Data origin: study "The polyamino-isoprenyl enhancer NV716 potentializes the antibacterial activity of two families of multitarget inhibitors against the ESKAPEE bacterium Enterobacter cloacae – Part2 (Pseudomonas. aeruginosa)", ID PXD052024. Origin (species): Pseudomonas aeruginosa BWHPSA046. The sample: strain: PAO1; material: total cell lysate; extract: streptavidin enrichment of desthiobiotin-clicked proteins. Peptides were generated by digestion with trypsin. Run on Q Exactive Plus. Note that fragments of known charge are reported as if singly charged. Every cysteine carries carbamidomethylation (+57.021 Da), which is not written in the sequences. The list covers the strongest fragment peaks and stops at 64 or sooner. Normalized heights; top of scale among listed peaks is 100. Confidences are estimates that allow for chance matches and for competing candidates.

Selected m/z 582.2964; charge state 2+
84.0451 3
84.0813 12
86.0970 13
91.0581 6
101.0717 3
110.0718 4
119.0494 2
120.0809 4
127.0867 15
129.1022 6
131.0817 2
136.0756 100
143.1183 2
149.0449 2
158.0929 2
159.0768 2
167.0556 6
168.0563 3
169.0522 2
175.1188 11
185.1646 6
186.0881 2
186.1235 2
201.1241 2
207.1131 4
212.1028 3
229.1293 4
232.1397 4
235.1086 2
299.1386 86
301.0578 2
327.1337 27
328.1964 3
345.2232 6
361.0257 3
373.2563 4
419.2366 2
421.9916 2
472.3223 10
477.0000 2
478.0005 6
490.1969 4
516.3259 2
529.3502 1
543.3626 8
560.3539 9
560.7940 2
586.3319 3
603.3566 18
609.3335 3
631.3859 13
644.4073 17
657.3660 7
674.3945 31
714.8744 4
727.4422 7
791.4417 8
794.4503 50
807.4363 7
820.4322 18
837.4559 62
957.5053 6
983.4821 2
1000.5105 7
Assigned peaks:
y1 175.1188
y2 232.1397
y3 345.2232
y4 516.3259
y5 603.3566
y6 674.3945
y7 837.4559
y7++ 419.2366
b2 327.1337
b3 490.1969
y1-NH3 158.0929
y3-NH3 328.1964
y5-NH3 586.3319
y6-NH3 657.3660
y7-NH3 820.4322
a2 299.1386
internal AS-CO 131.0817
internal AS 159.0768
internal YA-CO 207.1131
internal YA 235.1086
immonium L/I 86.0970
immonium Y 136.0756
Putative IDs: {"YYYASK(+43.01)LGR": "90%"}
Molecular formula: C54H78N14O15
Bond coverage: 7 of 8
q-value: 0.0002
From protein: Methionine--tRNA ligase (metG, Q9HYC7)
Protein positions: 356-364
Precursor neutral mass: 1162.578 Da